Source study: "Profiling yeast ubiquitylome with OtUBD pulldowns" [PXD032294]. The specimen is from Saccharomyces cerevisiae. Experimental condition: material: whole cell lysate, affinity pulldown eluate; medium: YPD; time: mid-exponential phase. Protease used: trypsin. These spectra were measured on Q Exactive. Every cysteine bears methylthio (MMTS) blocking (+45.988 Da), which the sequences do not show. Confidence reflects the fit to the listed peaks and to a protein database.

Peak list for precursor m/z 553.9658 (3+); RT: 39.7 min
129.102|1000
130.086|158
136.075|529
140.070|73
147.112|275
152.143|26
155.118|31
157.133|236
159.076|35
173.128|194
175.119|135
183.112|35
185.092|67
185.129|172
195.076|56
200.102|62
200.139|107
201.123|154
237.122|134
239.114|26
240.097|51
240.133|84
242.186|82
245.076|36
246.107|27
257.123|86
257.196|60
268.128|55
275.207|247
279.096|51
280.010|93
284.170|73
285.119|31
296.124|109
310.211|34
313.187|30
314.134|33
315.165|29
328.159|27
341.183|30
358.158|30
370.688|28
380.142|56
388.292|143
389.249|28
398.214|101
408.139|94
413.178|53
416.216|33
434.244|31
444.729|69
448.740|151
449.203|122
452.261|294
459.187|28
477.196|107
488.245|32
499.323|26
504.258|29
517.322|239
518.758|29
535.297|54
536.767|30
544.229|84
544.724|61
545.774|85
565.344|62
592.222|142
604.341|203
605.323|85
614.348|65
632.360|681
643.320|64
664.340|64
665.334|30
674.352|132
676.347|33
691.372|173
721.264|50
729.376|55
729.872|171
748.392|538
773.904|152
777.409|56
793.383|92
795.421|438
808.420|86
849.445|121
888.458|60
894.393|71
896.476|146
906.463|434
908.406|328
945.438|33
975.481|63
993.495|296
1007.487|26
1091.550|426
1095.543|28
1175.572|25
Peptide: IAQGAKPGEGGELPAHK - 99%
Molecular formula: C72H118N22O23 | Share of listed intensity explained: 33% | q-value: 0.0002 | From protein: Glutamate synthase [NADH] (GLT1, Q12680) | Protein positions: 1015-1031 | Protein's organism: Saccharomyces cerevisiae | Measured neutral mass: 1658.876 Da
Interpreted peaks:
129.10 → y_1-H2O
130.09 → y_1-NH3
147.11 → y_1
157.13 → a_2
185.13 → b_2
257.12 → int AQG
284.17 → y_2
313.19 → b_3
328.16 → int AQGA
452.26 → y_4
565.34 → y_5
674.35 → y_14 2+
729.38 → y_15-H2O 2+
729.87 → y_15-NH3 2+
748.39 → b_16-H2O 2+
773.90 → y_16 2+
808.42 → y_8
1091.55 → y_11
1095.54 → b_12